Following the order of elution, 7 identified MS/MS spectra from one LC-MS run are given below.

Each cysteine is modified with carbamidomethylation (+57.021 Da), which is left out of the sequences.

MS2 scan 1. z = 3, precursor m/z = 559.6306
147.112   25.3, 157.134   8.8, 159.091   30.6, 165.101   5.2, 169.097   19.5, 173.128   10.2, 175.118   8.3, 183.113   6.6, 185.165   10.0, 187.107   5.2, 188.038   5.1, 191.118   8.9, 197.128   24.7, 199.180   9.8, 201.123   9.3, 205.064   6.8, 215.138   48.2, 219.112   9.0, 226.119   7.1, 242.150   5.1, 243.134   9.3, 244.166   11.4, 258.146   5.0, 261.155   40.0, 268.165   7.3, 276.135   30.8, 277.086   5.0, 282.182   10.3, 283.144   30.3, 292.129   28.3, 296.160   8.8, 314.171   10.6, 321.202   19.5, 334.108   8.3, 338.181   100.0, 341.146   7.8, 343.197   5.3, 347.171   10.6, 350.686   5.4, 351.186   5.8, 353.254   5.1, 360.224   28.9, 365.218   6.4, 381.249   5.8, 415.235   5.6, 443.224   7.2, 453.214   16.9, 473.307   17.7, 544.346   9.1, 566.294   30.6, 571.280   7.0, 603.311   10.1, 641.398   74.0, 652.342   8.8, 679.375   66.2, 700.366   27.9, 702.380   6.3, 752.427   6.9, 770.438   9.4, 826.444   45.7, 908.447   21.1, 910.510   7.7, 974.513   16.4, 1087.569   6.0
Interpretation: ELAFQIGM(+15.99)EPAIVNK selected as M+1
Confidence: secure, 99%
Runners-up: none found
Residues the ladder does not order: E1-L2, F4-I6, G7-M8
Ion assignments:
147.112   25.3 [y_1+], 157.134   8.8 [unknown], 159.091   30.6 [unknown], 165.101   5.2 [unknown], 169.097   19.5 [unknown], 173.128   10.2 [unknown], 175.118   8.3 [unknown], 183.113   6.6 [unknown], 185.165   10.0 [unknown], 187.107   5.2 [unknown], 188.038   5.1 [unknown], 191.118   8.9 [unknown], 197.128   24.7 [unknown], 199.180   9.8 [unknown], 201.123   9.3 [unknown], 205.064   6.8 [unknown], 215.138   48.2 [a_2+], 219.112   9.0 [unknown], 226.119   7.1 [unknown], 242.150   5.1 [unknown], 243.134   9.3 [b_2+], 244.166   11.4 [unknown], 258.146   5.0 [unknown], 261.155   40.0 [y_2+], 268.165   7.3 [unknown], 276.135   30.8 [unknown], 277.086   5.0 [unknown], 282.182   10.3 [int PAI], 283.144   30.3 [unknown], 292.129   28.3 [unknown], 296.160   8.8 [b_3-H2O+], 314.171   10.6 [b_3+], 321.202   19.5 [y_6++], 334.108   8.3 [int GM(+15.99)E], 338.181   100.0 [unknown], 341.146   7.8 [unknown], 343.197   5.3 [y_3-NH3+], 347.171   10.6 [int AFQ], 350.686   5.4 [unknown], 351.186   5.8 [unknown], 353.254   5.1 [unknown], 360.224   28.9 [y_3+], 365.218   6.4 [unknown], 381.249   5.8 [int PAIV], 415.235   5.6 [unknown], 443.224   7.2 [b_4-H2O+], 453.214   16.9 [unknown], 473.307   17.7 [y_4+], 544.346   9.1 [y_5+], 566.294   30.6 [unknown], 571.280   7.0 [unknown], 603.311   10.1 [unknown], 641.398   74.0 [y_6+], 652.342   8.8 [unknown], 679.375   66.2 [unknown], 700.366   27.9 [unknown], 702.380   6.3 [b_6+], 752.427   6.9 [y_7-H2O+], 770.438   9.4 [y_7+], 826.444   45.7 [unknown], 908.447   21.1 [unknown], 910.510   7.7 [unknown], 974.513   16.4 [unknown], 1087.569   6.0 [unknown]

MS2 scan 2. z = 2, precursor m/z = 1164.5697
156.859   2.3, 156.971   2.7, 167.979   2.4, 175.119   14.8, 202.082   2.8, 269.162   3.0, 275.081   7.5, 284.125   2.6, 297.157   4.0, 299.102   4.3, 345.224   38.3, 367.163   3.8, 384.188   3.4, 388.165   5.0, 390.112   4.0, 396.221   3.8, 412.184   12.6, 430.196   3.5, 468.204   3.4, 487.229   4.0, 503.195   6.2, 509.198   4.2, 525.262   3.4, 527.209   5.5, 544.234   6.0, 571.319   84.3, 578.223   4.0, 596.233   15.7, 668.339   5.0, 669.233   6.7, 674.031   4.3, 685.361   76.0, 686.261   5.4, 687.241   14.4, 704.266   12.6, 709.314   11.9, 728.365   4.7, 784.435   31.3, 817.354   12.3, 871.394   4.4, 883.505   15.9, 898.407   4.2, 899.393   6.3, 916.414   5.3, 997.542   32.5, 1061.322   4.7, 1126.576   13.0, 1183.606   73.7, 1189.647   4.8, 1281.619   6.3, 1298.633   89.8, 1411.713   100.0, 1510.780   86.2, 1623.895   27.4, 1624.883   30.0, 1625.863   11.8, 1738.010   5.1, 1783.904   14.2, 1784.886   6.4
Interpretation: GGSLDNCIVLDGENVVNPEGLR selected as M+1
Confidence: secure, 99%
Runners-up: none found
Residues the ladder does not order: G1-S3, L4-D5, P18-E19, G20-L21
Ion assignments:
156.859   2.3 [unknown], 156.971   2.7 [unknown], 167.979   2.4 [unknown], 175.119   14.8 [y_1+], 202.082   2.8 [b_3+], 269.162   3.0 [unknown], 275.081   7.5 [int NC], 284.125   2.6 [int PEG], 297.157   4.0 [b_4-H2O+], 299.102   4.3 [unknown], 345.224   38.3 [y_3+], 367.163   3.8 [unknown], 384.188   3.4 [unknown], 388.165   5.0 [int NCI], 390.112   4.0 [unknown], 396.221   3.8 [unknown], 412.184   12.6 [b_5-H2O+], 430.196   3.5 [b_5+], 468.204   3.4 [unknown], 487.229   4.0 [int NCIV], 503.195   6.2 [int LDNC], 509.198   4.2 [unknown], 525.262   3.4 [unknown], 527.209   5.5 [b_6-NH3+], 544.234   6.0 [b_6+], 571.319   84.3 [y_5+], 578.223   4.0 [unknown], 596.233   15.7 [unknown], 668.339   5.0 [y_6-NH3+], 669.233   6.7 [unknown], 674.031   4.3 [unknown], 685.361   76.0 [y_6+], 686.261   5.4 [b_7-H2O+], 687.241   14.4 [b_7-NH3+], 704.266   12.6 [b_7+], 709.314   11.9 [unknown], 728.365   4.7 [unknown], 784.435   31.3 [y_7+], 817.354   12.3 [b_8+], 871.394   4.4 [unknown], 883.505   15.9 [y_8+], 898.407   4.2 [b_9-H2O+], 899.393   6.3 [b_9-NH3+], 916.414   5.3 [b_9+], 997.542   32.5 [y_9+], 1061.322   4.7 [unknown], 1126.576   13.0 [y_10+], 1183.606   73.7 [y_11+], 1189.647   4.8 [unknown], 1281.619   6.3 [y_12-NH3+], 1298.633   89.8 [y_12+], 1411.713   100.0 [y_13+], 1510.780   86.2 [y_14+], 1623.895   27.4 [y_15+], 1624.883   30.0 [unknown], 1625.863   11.8 [unknown], 1738.010   5.1 [unknown], 1783.904   14.2 [y_16+], 1784.886   6.4 [unknown]

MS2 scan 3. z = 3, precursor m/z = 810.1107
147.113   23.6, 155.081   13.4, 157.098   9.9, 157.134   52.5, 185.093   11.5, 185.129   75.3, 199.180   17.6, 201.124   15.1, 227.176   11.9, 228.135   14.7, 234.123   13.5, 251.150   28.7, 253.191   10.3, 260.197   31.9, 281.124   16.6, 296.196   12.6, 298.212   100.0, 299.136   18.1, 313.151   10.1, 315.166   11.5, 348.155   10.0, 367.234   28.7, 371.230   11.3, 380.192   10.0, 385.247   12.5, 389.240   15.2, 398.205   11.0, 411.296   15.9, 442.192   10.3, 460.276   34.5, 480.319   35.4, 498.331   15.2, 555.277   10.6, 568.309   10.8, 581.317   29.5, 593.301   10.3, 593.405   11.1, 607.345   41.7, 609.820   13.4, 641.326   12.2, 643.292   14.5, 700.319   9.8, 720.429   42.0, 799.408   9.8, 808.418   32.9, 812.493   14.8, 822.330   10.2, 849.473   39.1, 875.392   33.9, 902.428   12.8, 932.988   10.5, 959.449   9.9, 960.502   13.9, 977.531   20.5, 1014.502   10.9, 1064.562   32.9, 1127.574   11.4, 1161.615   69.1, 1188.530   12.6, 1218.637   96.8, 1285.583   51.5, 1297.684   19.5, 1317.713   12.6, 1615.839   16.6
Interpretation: AILISINSPGGSVGPSQELFAEIK selected as M+1
Confidence: probable, 95%
Runners-up: none found
Residues the ladder does not order: A1-I2, I6-S8, P9-S12
Ion assignments:
147.113   23.6 [y_1+], 155.081   13.4 [int PG], 157.098   9.9 [int VG], 157.134   52.5 [a_2+], 185.093   11.5 [int SP], 185.129   75.3 [b_2+], 199.180   17.6 [int IL-CO], 201.124   15.1 [int IS], 227.176   11.9 [int IL], 228.135   14.7 [int IN], 234.123   13.5 [unknown], 251.150   28.7 [unknown], 253.191   10.3 [unknown], 260.197   31.9 [y_2+], 281.124   16.6 [int NSP-H2O], 296.196   12.6 [unknown], 298.212   100.0 [b_3+], 299.136   18.1 [int NSP], 313.151   10.1 [int PSQ], 315.166   11.5 [int SIN], 348.155   10.0 [int FAE], 367.234   28.7 [unknown], 371.230   11.3 [y_3-H2O+], 380.192   10.0 [unknown], 385.247   12.5 [unknown], 389.240   15.2 [y_3+], 398.205   11.0 [int PGGSV], 411.296   15.9 [b_4+], 442.192   10.3 [int PSQE], 460.276   34.5 [y_4+], 480.319   35.4 [b_5-H2O+], 498.331   15.2 [b_5+], 555.277   10.6 [int PSQEL], 568.309   10.8 [unknown], 581.317   29.5 [y_10++], 593.301   10.3 [unknown], 593.405   11.1 [b_6-H2O+], 607.345   41.7 [y_5+], 609.820   13.4 [y_11++], 641.326   12.2 [unknown], 643.292   14.5 [unknown], 700.319   9.8 [unknown], 720.429   42.0 [y_6+], 799.408   9.8 [y_16-H2O++], 808.418   32.9 [y_16++], 812.493   14.8 [b_8+], 822.330   10.2 [unknown], 849.473   39.1 [y_7+], 875.392   33.9 [unknown], 902.428   12.8 [unknown], 932.988   10.5 [unknown], 959.449   9.9 [unknown], 960.502   13.9 [y_8-NH3+], 977.531   20.5 [y_8+], 1014.502   10.9 [unknown], 1064.562   32.9 [y_9+], 1127.574   11.4 [unknown], 1161.615   69.1 [y_10+], 1188.530   12.6 [unknown], 1218.637   96.8 [y_11+], 1285.583   51.5 [unknown], 1297.684   19.5 [unknown], 1317.713   12.6 [y_12+], 1615.839   16.6 [y_16+]

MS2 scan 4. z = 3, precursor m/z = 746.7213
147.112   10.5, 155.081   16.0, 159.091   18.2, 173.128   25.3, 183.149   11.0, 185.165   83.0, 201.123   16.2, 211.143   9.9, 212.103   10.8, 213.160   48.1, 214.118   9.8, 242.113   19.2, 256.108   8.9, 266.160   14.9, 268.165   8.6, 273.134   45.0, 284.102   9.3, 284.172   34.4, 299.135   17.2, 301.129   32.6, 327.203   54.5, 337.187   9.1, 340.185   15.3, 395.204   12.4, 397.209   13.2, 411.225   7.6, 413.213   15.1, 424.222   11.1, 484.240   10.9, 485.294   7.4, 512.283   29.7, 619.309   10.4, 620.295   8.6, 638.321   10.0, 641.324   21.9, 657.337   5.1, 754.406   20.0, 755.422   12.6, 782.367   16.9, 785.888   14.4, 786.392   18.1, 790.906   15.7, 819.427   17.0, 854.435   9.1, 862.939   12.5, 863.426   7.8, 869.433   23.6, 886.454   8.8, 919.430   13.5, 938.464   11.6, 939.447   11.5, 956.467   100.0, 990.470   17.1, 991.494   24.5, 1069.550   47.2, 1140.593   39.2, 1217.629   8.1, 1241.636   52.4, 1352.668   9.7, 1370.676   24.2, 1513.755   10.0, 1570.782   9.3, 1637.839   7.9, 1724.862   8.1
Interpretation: LVNWSGPLETAISDLEVEHK selected as M+1
Confidence: secure, 99%
Runners-up: none found
Residues the ladder does not order: L1-V2, P7-L8
Ion assignments:
147.112   10.5 [y_1+], 155.081   16.0 [int GP], 159.091   18.2 [imm. W], 173.128   25.3 [int IS-CO], 183.149   11.0 [int PL-CO], 185.165   83.0 [a_2+], 201.123   16.2 [int IS], 211.143   9.9 [int PL], 212.103   10.8 [unknown], 213.160   48.1 [b_2+], 214.118   9.8 [int VN], 242.113   19.2 [int SGP], 256.108   8.9 [unknown], 266.160   14.9 [y_2-H2O+], 268.165   8.6 [int GPL], 273.134   45.0 [int NW-CO], 284.102   9.3 [unknown], 284.172   34.4 [y_2+], 299.135   17.2 [unknown], 301.129   32.6 [int NW], 327.203   54.5 [b_3+], 337.187   9.1 [unknown], 340.185   15.3 [int PLE], 395.204   12.4 [y_3-H2O+], 397.209   13.2 [int GPLE], 411.225   7.6 [unknown], 413.213   15.1 [y_3+], 424.222   11.1 [unknown], 484.240   10.9 [unknown], 485.294   7.4 [unknown], 512.283   29.7 [y_4+], 619.309   10.4 [unknown], 620.295   8.6 [unknown], 638.321   10.0 [unknown], 641.324   21.9 [y_5+], 657.337   5.1 [b_6+], 754.406   20.0 [y_6+], 755.422   12.6 [unknown], 782.367   16.9 [unknown], 785.888   14.4 [unknown], 786.392   18.1 [unknown], 790.906   15.7 [y_14++], 819.427   17.0 [y_15++], 854.435   9.1 [unknown], 862.939   12.5 [y_16++], 863.426   7.8 [unknown], 869.433   23.6 [y_7+], 886.454   8.8 [unknown], 919.430   13.5 [unknown], 938.464   11.6 [y_8-H2O+], 939.447   11.5 [y_8-NH3+], 956.467   100.0 [y_8+], 990.470   17.1 [unknown], 991.494   24.5 [unknown], 1069.550   47.2 [y_9+], 1140.593   39.2 [y_10+], 1217.629   8.1 [unknown], 1241.636   52.4 [y_11+], 1352.668   9.7 [y_12-H2O+], 1370.676   24.2 [y_12+], 1513.755   10.0 [unknown], 1570.782   9.3 [unknown], 1637.839   7.9 [y_15+], 1724.862   8.1 [y_16+]

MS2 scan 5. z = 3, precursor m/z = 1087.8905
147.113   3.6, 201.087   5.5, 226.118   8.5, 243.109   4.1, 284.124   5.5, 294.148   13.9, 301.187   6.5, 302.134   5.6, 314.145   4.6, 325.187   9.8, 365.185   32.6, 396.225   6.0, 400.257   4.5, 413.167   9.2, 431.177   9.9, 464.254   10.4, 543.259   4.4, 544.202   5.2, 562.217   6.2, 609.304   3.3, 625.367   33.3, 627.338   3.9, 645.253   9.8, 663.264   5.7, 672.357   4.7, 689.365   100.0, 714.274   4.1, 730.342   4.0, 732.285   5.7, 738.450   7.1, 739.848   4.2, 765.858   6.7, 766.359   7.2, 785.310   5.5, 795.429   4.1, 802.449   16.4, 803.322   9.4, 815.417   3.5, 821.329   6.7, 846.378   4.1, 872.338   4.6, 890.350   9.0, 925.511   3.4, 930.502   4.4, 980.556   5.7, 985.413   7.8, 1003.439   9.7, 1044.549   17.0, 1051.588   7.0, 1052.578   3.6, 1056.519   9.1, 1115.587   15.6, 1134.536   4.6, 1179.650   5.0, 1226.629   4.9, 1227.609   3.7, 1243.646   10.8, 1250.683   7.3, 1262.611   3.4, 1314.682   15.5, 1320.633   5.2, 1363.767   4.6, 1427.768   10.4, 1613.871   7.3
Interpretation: ETAEMTSASILQNTAVSVLAQANQLPQVAM(+15.99)K selected as M+1
Confidence: secure, 98%
Runners-up: none found
Residues the ladder does not order: E1-A3, S7-A8, S9-L11, Q12-V16, S17-V18, P26-Q27
Ion assignments:
147.113   3.6 [y_1+], 201.087   5.5 [int AE], 226.118   8.5 [int PQ], 243.109   4.1 [int QN], 284.124   5.5 [b_3-H2O+], 294.148   13.9 [y_2+], 301.187   6.5 [y_3-CH4SO+], 302.134   5.6 [b_3+], 314.145   4.6 [int QAN], 325.187   9.8 [int PQV], 365.185   32.6 [y_3+], 396.225   6.0 [int PQVA], 400.257   4.5 [y_4-CH4SO+], 413.167   9.2 [b_4-H2O+], 431.177   9.9 [b_4+], 464.254   10.4 [y_4+], 543.259   4.4 [int PQVAM(+15.99)], 544.202   5.2 [b_5-H2O+], 562.217   6.2 [b_5+], 609.304   3.3 [unknown], 625.367   33.3 [y_6-CH4SO+], 627.338   3.9 [unknown], 645.253   9.8 [b_6-H2O+], 663.264   5.7 [b_6+], 672.357   4.7 [unknown], 689.365   100.0 [y_6+], 714.274   4.1 [unknown], 730.342   4.0 [unknown], 732.285   5.7 [b_7-H2O+], 738.450   7.1 [y_7-CH4SO+], 739.848   4.2 [unknown], 765.858   6.7 [unknown], 766.359   7.2 [unknown], 785.310   5.5 [unknown], 795.429   4.1 [unknown], 802.449   16.4 [y_7+], 803.322   9.4 [b_8-H2O+], 815.417   3.5 [unknown], 821.329   6.7 [b_8+], 846.378   4.1 [unknown], 872.338   4.6 [unknown], 890.350   9.0 [b_9-H2O+], 925.511   3.4 [unknown], 930.502   4.4 [y_8+], 980.556   5.7 [y_9-CH4SO+], 985.413   7.8 [unknown], 1003.439   9.7 [b_10-H2O+], 1044.549   17.0 [y_9+], 1051.588   7.0 [y_10-CH4SO+], 1052.578   3.6 [unknown], 1056.519   9.1 [unknown], 1115.587   15.6 [y_10+], 1134.536   4.6 [b_11+], 1179.650   5.0 [y_11-CH4SO+], 1226.629   4.9 [y_11-NH3+], 1227.609   3.7 [unknown], 1243.646   10.8 [y_11+], 1250.683   7.3 [y_12-CH4SO+], 1262.611   3.4 [unknown], 1314.682   15.5 [y_12+], 1320.633   5.2 [unknown], 1363.767   4.6 [y_13-CH4SO+], 1427.768   10.4 [y_13+], 1613.871   7.3 [y_15+]

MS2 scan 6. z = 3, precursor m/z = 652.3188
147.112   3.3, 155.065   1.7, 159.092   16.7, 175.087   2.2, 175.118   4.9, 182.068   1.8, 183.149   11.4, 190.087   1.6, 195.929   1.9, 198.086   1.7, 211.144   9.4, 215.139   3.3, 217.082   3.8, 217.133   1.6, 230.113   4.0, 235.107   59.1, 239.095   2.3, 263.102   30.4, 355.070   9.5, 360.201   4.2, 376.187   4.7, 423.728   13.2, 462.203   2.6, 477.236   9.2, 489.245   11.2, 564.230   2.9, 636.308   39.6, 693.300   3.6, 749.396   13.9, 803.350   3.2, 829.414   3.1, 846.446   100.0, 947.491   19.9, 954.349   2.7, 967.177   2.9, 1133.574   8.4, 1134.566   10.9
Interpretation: DFLTDTQWTPLFENAR selected as M+1
Confidence: secure, 99%
Runners-up: none found
Residues the ladder does not order: D1-F2, D5-T6, N14-A15
Ion assignments:
147.112   3.3 [unknown], 155.065   1.7 [unknown], 159.092   16.7 [imm. W], 175.087   2.2 [unknown], 175.118   4.9 [y_1+], 182.068   1.8 [unknown], 183.149   11.4 [int PL-CO], 190.087   1.6 [unknown], 195.929   1.9 [unknown], 198.086   1.7 [unknown], 211.144   9.4 [int PL], 215.139   3.3 [int LT], 217.082   3.8 [int TD], 217.133   1.6 [unknown], 230.113   4.0 [int TQ], 235.107   59.1 [a_2+], 239.095   2.3 [unknown], 263.102   30.4 [b_2+], 355.070   9.5 [unknown], 360.201   4.2 [y_3+], 376.187   4.7 [b_3+], 423.728   13.2 [y_7++], 462.203   2.6 [unknown], 477.236   9.2 [b_4+], 489.245   11.2 [y_4+], 564.230   2.9 [unknown], 636.308   39.6 [y_5+], 693.300   3.6 [b_6+], 749.396   13.9 [y_6+], 803.350   3.2 [b_7-H2O+], 829.414   3.1 [y_7-NH3+], 846.446   100.0 [y_7+], 947.491   19.9 [y_8+], 954.349   2.7 [unknown], 967.177   2.9 [unknown], 1133.574   8.4 [y_9+], 1134.566   10.9 [unknown]

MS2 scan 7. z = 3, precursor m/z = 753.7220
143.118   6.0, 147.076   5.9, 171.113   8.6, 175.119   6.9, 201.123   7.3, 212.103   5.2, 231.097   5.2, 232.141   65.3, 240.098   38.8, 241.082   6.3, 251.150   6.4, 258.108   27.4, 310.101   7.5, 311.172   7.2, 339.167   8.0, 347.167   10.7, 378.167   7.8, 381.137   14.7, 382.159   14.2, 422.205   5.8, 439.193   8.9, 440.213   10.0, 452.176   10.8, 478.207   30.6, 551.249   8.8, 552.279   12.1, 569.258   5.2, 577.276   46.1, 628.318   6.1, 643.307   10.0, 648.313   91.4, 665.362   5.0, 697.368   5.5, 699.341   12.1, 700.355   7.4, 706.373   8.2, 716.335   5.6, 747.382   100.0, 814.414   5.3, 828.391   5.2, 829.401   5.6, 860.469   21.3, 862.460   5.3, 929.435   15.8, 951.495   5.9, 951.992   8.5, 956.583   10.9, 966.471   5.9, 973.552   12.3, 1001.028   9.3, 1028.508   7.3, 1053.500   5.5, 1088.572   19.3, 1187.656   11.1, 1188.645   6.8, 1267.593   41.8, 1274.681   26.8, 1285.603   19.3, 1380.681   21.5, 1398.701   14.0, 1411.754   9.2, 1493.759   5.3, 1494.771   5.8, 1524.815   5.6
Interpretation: EQVTEFLHSVDLIVAVMDGR selected as M+1
Confidence: secure, 99%
Runners-up: none found
Residues the ladder does not order: E1-Q2, T4-F6
Ion assignments:
143.118   6.0 [int VA-CO], 147.076   5.9 [unknown], 171.113   8.6 [int VA], 175.119   6.9 [y_1+], 201.123   7.3 [int VT], 212.103   5.2 [unknown], 231.097   5.2 [y_4-NH3++], 232.141   65.3 [y_2+], 240.098   38.8 [b_2-H2O+], 241.082   6.3 [b_2-NH3+], 251.150   6.4 [int LH], 258.108   27.4 [b_2+], 310.101   7.5 [unknown], 311.172   7.2 [unknown], 339.167   8.0 [b_3-H2O+], 347.167   10.7 [y_3+], 378.167   7.8 [int TEF], 381.137   14.7 [unknown], 382.159   14.2 [unknown], 422.205   5.8 [unknown], 439.193   8.9 [int HSVD], 440.213   10.0 [b_4-H2O+], 452.176   10.8 [unknown], 478.207   30.6 [y_4+], 551.249   8.8 [unknown], 552.279   12.1 [unknown], 569.258   5.2 [b_5-H2O+], 577.276   46.1 [y_5+], 628.318   6.1 [unknown], 643.307   10.0 [b_11++], 648.313   91.4 [y_6+], 665.362   5.0 [unknown], 697.368   5.5 [y_13-H2O++], 699.341   12.1 [unknown], 700.355   7.4 [unknown], 706.373   8.2 [y_13++], 716.335   5.6 [unknown], 747.382   100.0 [y_7+], 814.414   5.3 [unknown], 828.391   5.2 [unknown], 829.401   5.6 [b_7-H2O+], 860.469   21.3 [y_8+], 862.460   5.3 [unknown], 929.435   15.8 [unknown], 951.495   5.9 [y_17++], 951.992   8.5 [y_17++ isotope], 956.583   10.9 [unknown], 966.471   5.9 [b_8-H2O+], 973.552   12.3 [y_9+], 1001.028   9.3 [y_18++], 1028.508   7.3 [unknown], 1053.500   5.5 [b_9-H2O+], 1088.572   19.3 [y_10+], 1187.656   11.1 [y_11+], 1188.645   6.8 [unknown], 1267.593   41.8 [b_11-H2O+], 1274.681   26.8 [y_12+], 1285.603   19.3 [b_11+], 1380.681   21.5 [b_12-H2O+], 1398.701   14.0 [b_12+], 1411.754   9.2 [y_13+], 1493.759   5.3 [b_13-H2O+], 1494.771   5.8 [b_13-H2O+ isotope], 1524.815   5.6 [y_14+]

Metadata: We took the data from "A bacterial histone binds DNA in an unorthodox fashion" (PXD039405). The sample: organism: Bdellovibrio bacteriovorus; material: cells; extract: whole cell extract; method: Q Exactive, HCD, 120 min gradient. Digested with trypsin. Method used for fragmentation: HCD.